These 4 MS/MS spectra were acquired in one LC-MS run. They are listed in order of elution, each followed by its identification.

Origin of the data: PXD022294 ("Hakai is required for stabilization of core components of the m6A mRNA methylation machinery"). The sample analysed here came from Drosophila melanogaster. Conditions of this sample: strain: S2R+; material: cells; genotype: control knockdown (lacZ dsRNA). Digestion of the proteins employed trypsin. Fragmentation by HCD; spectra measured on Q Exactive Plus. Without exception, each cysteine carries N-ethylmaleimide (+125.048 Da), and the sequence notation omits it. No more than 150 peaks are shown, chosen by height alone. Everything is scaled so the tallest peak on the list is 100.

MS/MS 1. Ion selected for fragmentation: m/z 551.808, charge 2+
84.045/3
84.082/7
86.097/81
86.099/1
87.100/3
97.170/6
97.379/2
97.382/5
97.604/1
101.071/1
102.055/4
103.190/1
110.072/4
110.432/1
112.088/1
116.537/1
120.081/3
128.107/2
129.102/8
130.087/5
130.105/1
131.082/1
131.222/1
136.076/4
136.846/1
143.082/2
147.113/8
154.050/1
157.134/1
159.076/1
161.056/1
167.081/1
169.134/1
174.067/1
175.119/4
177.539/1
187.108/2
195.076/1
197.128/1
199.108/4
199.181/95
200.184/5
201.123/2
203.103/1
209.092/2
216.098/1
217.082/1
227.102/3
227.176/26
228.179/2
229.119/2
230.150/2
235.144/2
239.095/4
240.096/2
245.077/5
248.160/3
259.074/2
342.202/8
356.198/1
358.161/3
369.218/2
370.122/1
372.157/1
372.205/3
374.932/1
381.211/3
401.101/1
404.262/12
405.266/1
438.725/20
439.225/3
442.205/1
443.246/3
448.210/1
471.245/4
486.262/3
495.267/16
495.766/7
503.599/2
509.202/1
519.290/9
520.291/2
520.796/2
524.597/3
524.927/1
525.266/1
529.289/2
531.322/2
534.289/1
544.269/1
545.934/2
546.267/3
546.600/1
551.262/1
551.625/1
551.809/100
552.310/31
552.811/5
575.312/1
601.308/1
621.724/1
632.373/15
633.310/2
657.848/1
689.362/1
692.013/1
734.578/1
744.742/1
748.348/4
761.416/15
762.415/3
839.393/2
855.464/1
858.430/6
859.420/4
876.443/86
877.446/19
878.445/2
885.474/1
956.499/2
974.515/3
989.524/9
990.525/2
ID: LIDELDRTK (0.99)
Peak identities: 84.045 [imm(E-H2O)] | 84.082 [imm(K-NH3)] | 86.097 [imm(L/I)] | 87.100 [imm(L/I) M+1] | 102.055 [imm(E)] | 112.088 [imm(R-NH3)] | 129.102 [y1-H2O] | 130.087 [y1-NH3] | 130.105 [y1-H2O M+1] | 147.113 [y1] | 199.181 [a2] | 200.184 [a2 M+1] | 201.123 [internal ID-CO] | 217.082 [internal DE-CO] | 227.176 [b2] | 228.179 [b2 M+1] | 229.119 [internal ID] | 230.150 [y2-H2O] | 245.077 [internal DE] | 248.160 [y2] | 342.202 [b3] | 358.161 [internal IDE] | 372.205 [y6-H2O^2+] | 381.211 [y6^2+] | 404.262 [y3] | 405.266 [y3 M+1] | 438.725 [y7^2+] | 439.225 [y7^2+ M+1] | 471.245 [b4] | 486.262 [y8-H2O^2+] | 495.267 [y8^2+] | 495.766 [y8^2+ M+1] | 519.290 [y4] | 520.291 [y4 M+1] | 551.809 [prec^2+] | 552.310 [prec^2+ M+1] | 552.811 [prec^2+ M+2] | 632.373 [y5] | 761.416 [y6] | 762.415 [y6 M+1] | 855.464 [b7] | 858.430 [y7-H2O] | 859.420 [y7-NH3] | 876.443 [y7] | 877.446 [y7 M+1] | 878.445 [y7 M+2] | 956.499 [b8] | 989.524 [y8] | 990.525 [y8 M+1]

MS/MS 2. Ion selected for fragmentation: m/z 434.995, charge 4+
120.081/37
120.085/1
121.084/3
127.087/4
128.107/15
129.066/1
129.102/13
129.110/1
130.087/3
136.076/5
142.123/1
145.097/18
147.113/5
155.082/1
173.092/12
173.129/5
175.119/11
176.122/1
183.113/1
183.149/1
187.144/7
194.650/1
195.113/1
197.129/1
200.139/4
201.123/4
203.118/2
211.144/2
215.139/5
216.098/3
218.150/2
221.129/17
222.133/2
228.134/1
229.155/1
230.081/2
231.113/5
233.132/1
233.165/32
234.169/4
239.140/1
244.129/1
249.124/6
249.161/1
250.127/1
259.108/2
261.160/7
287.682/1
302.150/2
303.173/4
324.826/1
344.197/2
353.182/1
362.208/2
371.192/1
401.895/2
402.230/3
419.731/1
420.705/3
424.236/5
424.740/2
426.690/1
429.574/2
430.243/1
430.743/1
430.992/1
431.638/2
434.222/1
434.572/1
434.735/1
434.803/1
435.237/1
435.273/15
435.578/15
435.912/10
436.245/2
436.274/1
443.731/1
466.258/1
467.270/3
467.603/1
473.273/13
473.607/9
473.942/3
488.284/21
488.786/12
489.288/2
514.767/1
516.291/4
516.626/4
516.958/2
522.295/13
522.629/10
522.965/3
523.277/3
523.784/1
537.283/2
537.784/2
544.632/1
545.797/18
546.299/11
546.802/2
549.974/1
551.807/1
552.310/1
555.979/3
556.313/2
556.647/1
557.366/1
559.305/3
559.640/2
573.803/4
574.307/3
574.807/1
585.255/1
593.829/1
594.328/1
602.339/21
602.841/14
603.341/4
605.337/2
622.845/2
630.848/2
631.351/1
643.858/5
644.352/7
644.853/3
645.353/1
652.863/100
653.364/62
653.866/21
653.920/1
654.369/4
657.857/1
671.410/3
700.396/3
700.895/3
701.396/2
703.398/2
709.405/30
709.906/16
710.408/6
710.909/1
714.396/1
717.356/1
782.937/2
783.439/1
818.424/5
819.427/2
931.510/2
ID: ATFITLDKIEHHRR (0.99)
Peak identities: 120.081 [imm(F)] | 121.084 [imm(F) M+1] | 145.097 [a2] | 155.082 [b2-H2O] | 173.092 [b2] | 175.119 [y1] | 176.122 [y1 M+1] | 187.144 [internal IT-CO] | 197.129 [internal IT-H2O] | 215.139 [internal IT] | 221.129 [internal TF-CO] | 222.133 [internal TF-CO M+1] | 231.113 [internal TF-H2O] | 233.165 [internal FI-CO] | 234.169 [internal FI-CO M+1] | 244.129 [internal DK] | 249.124 [internal TF] | 250.127 [internal TF M+1] | 261.160 [internal FI] | 302.150 [b3-H2O] | 303.173 [y4^2+] | 344.197 [internal TFI-H2O] | 362.208 [internal TFI] | 401.895 [y9^3+] | 402.230 [y9^3+ M+1] | 424.236 [y6^2+] | 424.740 [y6^2+ M+1] | 473.273 [y11^3+] | 473.607 [y11^3+ M+1] | 473.942 [y11^3+ M+2] | 488.284 [y7^2+] | 488.786 [y7^2+ M+1] | 489.288 [y7^2+ M+2] | 522.295 [y12^3+] | 522.629 [y12^3+ M+1] | 522.965 [y12^3+ M+2] | 537.283 [y8-NH3^2+] | 537.784 [y8-NH3^2+ M+1] | 545.797 [y8^2+] | 546.299 [y8^2+ M+1] | 546.802 [y8^2+ M+2] | 555.979 [y13^3+] | 556.313 [y13^3+ M+1] | 556.647 [y13^3+ M+2] | 593.829 [y9-NH3^2+] | 594.328 [y9-NH3^2+ M+1] | 602.339 [y9^2+] | 602.841 [y9^2+ M+1] | 603.341 [y9^2+ M+2] | 605.337 [y4] | 643.858 [y10-H2O^2+] | 644.352 [y10-NH3^2+] | 644.853 [y10-NH3^2+ M+1] | 645.353 [y10-NH3^2+ M+2] | 652.863 [y10^2+] | 653.364 [y10^2+ M+1] | 653.866 [y10^2+ M+2] | 654.369 [y10^2+ M+3] | 700.396 [y11-H2O^2+] | 700.895 [y11-NH3^2+] | 701.396 [y11-NH3^2+ M+1] | 709.405 [y11^2+] | 709.906 [y11^2+ M+1] | 710.408 [y11^2+ M+2] | 710.909 [y11^2+ M+3] | 717.356 [y5-NH3] | 782.937 [y12^2+] | 783.439 [y12^2+ M+1]

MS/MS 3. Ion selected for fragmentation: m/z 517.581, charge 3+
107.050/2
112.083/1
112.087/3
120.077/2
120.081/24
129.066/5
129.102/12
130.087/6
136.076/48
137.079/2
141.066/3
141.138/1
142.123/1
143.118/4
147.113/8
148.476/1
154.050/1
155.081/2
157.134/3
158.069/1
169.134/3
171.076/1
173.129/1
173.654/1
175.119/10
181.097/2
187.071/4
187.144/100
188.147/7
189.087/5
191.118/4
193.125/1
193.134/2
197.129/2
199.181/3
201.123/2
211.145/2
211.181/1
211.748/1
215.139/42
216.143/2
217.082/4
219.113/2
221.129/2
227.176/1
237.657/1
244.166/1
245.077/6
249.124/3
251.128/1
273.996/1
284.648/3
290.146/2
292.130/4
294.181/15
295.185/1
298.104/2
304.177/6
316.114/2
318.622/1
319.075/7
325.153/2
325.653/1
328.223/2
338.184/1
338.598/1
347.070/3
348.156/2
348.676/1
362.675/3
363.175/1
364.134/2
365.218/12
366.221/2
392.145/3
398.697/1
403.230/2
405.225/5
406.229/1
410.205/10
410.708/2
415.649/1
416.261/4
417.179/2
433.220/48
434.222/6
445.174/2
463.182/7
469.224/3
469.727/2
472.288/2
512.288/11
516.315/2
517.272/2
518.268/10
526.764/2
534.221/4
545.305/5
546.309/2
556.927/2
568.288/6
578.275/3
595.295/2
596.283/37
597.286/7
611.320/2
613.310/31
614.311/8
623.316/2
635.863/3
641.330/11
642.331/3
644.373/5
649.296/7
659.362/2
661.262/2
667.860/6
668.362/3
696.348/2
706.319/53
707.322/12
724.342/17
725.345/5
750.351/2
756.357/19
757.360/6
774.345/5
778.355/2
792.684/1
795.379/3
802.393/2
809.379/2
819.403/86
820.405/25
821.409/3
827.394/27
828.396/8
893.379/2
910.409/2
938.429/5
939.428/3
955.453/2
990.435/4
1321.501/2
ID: RFEYQADEFAFK (0.99)
Peak identities: 112.087 [imm(R-NH3)] | 120.081 [imm(F)] | 129.102 [y1-H2O] | 130.087 [y1-NH3] | 136.076 [imm(Y)] | 137.079 [imm(Y) M+1] | 147.113 [y1] | 187.071 [internal AD] | 191.118 [internal FA-CO] | 217.082 [internal DE-CO] | 219.113 [internal FA] | 245.077 [internal DE] | 292.130 [internal YQ] | 294.181 [y2] | 295.185 [y2 M+1] | 298.104 [internal ADE-H2O] | 304.177 [b2] | 316.114 [internal ADE] | 348.156 [internal EFA] | 362.675 [b5^2+] | 363.175 [b5^2+ M+1] | 365.218 [y3] | 366.221 [y3 M+1] | 392.145 [internal DEF] | 405.225 [a3] | 406.229 [a3 M+1] | 433.220 [b3] | 434.222 [b3 M+1] | 463.182 [internal ADEF] | 469.224 [y8-H2O^2+] | 469.727 [y8-H2O^2+ M+1] | 512.288 [y4] | 568.288 [a4] | 578.275 [b4-H2O] | 596.283 [b4] | 597.286 [b4 M+1] | 623.316 [y5-H2O] | 641.330 [y5] | 642.331 [y5 M+1] | 696.348 [a5] | 724.342 [b5] | 725.345 [b5 M+1] | 756.357 [y6] | 757.360 [y6 M+1] | 778.355 [b6-NH3] | 795.379 [b6] | 809.379 [y7-H2O] | 827.394 [y7] | 828.396 [y7 M+1] | 893.379 [b7-NH3] | 910.409 [b7] | 938.429 [y8-NH3] | 939.428 [y8-NH3 M+1] | 955.453 [y8]

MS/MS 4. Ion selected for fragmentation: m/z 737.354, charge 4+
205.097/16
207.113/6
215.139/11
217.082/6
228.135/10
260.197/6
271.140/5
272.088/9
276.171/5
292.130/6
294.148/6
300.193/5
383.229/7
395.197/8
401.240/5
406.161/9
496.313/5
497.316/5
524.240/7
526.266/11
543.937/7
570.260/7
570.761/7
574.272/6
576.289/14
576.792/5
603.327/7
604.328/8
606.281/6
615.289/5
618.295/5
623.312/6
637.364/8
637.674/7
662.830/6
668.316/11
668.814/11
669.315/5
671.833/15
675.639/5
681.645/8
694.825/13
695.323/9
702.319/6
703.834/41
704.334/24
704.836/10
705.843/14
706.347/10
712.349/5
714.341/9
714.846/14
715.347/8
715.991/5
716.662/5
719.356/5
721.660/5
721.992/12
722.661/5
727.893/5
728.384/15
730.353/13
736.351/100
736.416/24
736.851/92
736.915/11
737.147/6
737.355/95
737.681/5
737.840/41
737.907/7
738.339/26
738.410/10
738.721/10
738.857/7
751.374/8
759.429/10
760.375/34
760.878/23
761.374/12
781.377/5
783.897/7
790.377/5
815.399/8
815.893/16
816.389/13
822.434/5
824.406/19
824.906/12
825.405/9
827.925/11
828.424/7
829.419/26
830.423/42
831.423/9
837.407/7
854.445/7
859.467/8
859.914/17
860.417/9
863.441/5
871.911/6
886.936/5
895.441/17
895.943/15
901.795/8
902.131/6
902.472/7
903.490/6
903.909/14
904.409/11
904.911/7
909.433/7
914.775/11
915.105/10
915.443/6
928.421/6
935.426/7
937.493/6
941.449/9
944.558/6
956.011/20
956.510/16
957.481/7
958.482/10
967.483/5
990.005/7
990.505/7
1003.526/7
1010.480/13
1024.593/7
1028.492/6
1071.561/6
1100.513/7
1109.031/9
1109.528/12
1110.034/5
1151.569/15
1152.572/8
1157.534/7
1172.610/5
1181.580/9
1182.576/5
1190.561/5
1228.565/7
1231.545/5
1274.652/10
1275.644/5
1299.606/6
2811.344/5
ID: GFSFKYPNSEAAQLATSHTQSAVETM[Oxidation]K (0.99)
Peak identities: 205.097 [b2] | 271.140 [internal AAQ] | 292.130 [b3] | 294.148 [y2] | 395.197 [y3] | 524.240 [y4] | 526.266 [internal SFKY] | 570.260 [b10-H2O^2+] | 570.761 [b10-NH3^2+] | 574.272 [y10^2+] | 606.281 [y5-NH3] | 623.312 [y5] | 668.316 [y12^2+] | 668.814 [y12^2+ M+1] | 669.315 [y12^2+ M+2] | 671.833 [y13-CH4SO^2+] | 694.825 [y13-H2O^2+] | 695.323 [y13-H2O^2+ M+1] | 703.834 [y13^2+] | 704.334 [y13^2+ M+1] | 704.836 [y13^2+ M+2] | 712.349 [b6-H2O] | 714.341 [b13^2+] | 714.846 [b13^2+ M+1] | 715.347 [b13^2+ M+2] | 730.353 [b6] | 737.355 [prec^4+] | 751.374 [y14-H2O^2+] | 760.375 [y14^2+] | 760.878 [y14^2+ M+1] | 761.374 [y14^2+ M+2] | 781.377 [y7] | 815.399 [y15-H2O^2+] | 815.893 [y15-NH3^2+] | 816.389 [y15-NH3^2+ M+1] | 824.406 [y15^2+] | 824.906 [y15^2+ M+1] | 825.405 [y15^2+ M+2] | 827.925 [y16-CH4SO^2+] | 828.424 [y16-CH4SO^2+ M+1] | 859.914 [y16^2+] | 860.417 [y16^2+ M+1] | 863.441 [y17-CH4SO^2+] | 895.441 [y17^2+] | 895.943 [y17^2+ M+1] | 914.775 [y25^3+] | 915.105 [y25^3+ M+1] | 915.443 [y25^3+ M+2] | 941.449 [b8] | 1010.480 [y9] | 1028.492 [b9] | 1100.513 [y21-NH3^2+] | 1109.031 [y21^2+] | 1109.528 [y21^2+ M+1] | 1110.034 [y21^2+ M+2] | 1157.534 [b10] | 1190.561 [y22^2+] | 1228.565 [b11] | 1299.606 [b12]